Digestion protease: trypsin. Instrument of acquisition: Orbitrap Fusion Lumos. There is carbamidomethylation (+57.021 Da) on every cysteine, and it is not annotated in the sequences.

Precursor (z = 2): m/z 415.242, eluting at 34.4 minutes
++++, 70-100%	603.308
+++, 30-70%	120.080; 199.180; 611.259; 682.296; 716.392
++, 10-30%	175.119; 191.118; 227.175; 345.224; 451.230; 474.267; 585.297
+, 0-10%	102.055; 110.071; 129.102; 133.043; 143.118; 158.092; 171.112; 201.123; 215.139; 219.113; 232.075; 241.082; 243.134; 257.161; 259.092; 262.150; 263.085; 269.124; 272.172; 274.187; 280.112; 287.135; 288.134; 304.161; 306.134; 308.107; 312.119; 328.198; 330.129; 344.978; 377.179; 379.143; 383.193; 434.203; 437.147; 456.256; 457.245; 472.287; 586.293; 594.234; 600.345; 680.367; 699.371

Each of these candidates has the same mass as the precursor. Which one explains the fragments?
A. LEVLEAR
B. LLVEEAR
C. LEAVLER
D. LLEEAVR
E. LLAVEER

Candidate D, LLEEAVR. Looking at matched b and y ions, we get 3 for A, 4 for B, 4 for C, 7 for D and 5 for E.

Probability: 0.99
Fragment matches: 175.119 -> y1, 274.187 -> y2, 345.224 -> y3, 474.267 -> y4, 603.308 -> y5, 716.392 -> y6, 227.175 -> b2, 158.092 -> y1-NH3, 257.161 -> y2-NH3, 328.198 -> y3-NH3, 456.256 -> y4-H2O, 457.245 -> y4-NH3, 585.297 -> y5-H2O, 699.371 -> y6-NH3, 199.180 -> a2, 143.118 -> int(AV-CO), 171.112 -> int(AV), 215.139 -> int(LE-CO), 241.082 -> int(EE-H2O), 243.134 -> int(LE), 259.092 -> int(EE), 312.119 -> int(EEA-H2O), 330.129 -> int(EEA), 102.055 -> imm. E